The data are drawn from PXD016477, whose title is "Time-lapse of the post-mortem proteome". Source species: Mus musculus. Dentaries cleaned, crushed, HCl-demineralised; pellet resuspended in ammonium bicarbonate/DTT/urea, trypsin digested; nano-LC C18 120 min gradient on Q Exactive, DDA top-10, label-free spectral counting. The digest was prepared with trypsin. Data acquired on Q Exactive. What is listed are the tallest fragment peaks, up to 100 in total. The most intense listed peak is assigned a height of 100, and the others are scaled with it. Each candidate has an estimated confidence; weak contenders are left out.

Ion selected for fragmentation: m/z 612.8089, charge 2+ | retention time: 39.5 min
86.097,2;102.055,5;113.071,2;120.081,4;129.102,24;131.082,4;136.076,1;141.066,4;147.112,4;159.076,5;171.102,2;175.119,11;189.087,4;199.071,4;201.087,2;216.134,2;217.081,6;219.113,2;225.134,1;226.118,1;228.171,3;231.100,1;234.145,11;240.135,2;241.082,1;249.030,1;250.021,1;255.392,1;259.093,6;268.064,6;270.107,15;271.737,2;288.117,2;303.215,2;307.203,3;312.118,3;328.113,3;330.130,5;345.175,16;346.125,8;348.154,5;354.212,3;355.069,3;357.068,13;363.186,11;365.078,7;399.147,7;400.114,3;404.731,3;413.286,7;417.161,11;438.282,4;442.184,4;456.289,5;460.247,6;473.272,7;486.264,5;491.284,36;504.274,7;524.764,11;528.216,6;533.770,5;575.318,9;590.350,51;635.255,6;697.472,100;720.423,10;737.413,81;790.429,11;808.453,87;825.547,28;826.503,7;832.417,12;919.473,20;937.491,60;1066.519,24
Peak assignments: 808.453 is y7; 737.413 is y6; 937.491 is y8; 590.350 is y5; 491.284 is y4; 129.102 is y1-H2O; 919.473 is y8-H2O; 345.175 is y3-H2O; 270.107 is b3-H2O; 417.161 is b4; 524.764 is y9-H2O++; 363.186 is y3; 234.145 is y2; 346.125 is internal-SEE; 399.147 is b4-H2O; 473.272 is y4-H2O; 217.081 is internal-SE; 635.255 is b6; 259.093 is internal-EE; 460.247 is y8-H2O++; 102.055 is E immonium; 533.770 is y9++; 159.076 is b2; 348.154 is internal-EAF; 330.130 is internal-EEA; 141.066 is b2-H2O; 189.087 is internal-SE-CO; 120.081 is F immonium; 147.112 is y1; 199.071 is internal-SE-H2O; 131.082 is a2; 404.731 is y7++; 228.171 is internal-VK; 312.118 is internal-EEA-H2O; 328.113 is internal-SEE-H2O; 288.117 is b3; 216.134 is y2-H2O; 219.113 is internal-AF; 201.087 is internal-EA; 241.082 is internal-EE-H2O
Peptide candidates:
1. ASEEAFVKESK	very high, 99%
Calculated mass: 1223.6034 Da
Error: -0.1 ppm
Bonds covered: 9 of 10
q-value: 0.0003
Taxon: Mus musculus
Precursor neutral mass: 1223.603 Da
Residues whose order the peaks leave open: A1-S2